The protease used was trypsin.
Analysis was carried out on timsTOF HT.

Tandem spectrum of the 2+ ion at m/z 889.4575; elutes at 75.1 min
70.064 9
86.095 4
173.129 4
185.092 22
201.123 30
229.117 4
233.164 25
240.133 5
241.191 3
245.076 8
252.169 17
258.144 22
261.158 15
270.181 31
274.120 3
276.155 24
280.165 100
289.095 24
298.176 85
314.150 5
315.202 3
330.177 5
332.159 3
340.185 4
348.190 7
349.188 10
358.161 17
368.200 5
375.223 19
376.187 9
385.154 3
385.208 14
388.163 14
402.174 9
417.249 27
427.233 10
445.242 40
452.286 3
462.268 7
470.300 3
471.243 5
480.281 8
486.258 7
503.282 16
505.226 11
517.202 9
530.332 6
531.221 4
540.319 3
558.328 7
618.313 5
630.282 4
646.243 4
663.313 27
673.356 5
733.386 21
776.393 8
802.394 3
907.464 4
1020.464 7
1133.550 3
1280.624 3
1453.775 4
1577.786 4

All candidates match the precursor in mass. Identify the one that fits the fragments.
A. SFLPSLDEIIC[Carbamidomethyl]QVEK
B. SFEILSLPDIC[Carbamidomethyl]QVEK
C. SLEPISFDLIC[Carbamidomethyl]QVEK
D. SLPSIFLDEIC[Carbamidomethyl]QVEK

Choice D, SLPSIFLDEIC[Carbamidomethyl]QVEK. Count the b and y ions that match: 8 for A, 5 for B, 8 for C and 12 for D.

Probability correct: 99%
Fragment ions: 280.17 -> b3-H2O | 298.18 -> b3 | 445.24 -> internal PSIF | 270.18 -> a3 | 201.12 -> b2 | 663.31 -> y5 | 233.16 -> internal IF-CO | 289.10 -> internal C[Carbamidomethyl]Q | 276.16 -> y2 | 258.14 -> y2-H2O | 185.09 -> internal PS | 375.22 -> y3 | 358.16 -> internal LDE | 503.28 -> y4 | 261.16 -> internal IF | 385.21 -> b4 | 388.16 -> internal C[Carbamidomethyl]QV | 505.23 -> internal FLDE | 376.19 -> internal FLD | 70.06 -> imm(P) | 480.28 -> b5-H2O | 245.08 -> internal DE | 776.39 -> y6 | 348.19 -> internal SIF | 558.33 -> internal PSIFL | 486.26 -> y4-NH3 | 1020.46 -> y8 | 673.36 -> internal PSIFLD | 471.24 -> internal LDEI | 1577.79 -> y13 | 229.12 -> internal LD | 173.13 -> a2 | 86.10 -> imm(L/I) | 531.22 -> internal EIC[Carbamidomethyl]Q | 1133.55 -> y9 | 274.12 -> internal IC[Carbamidomethyl] | 1280.62 -> y10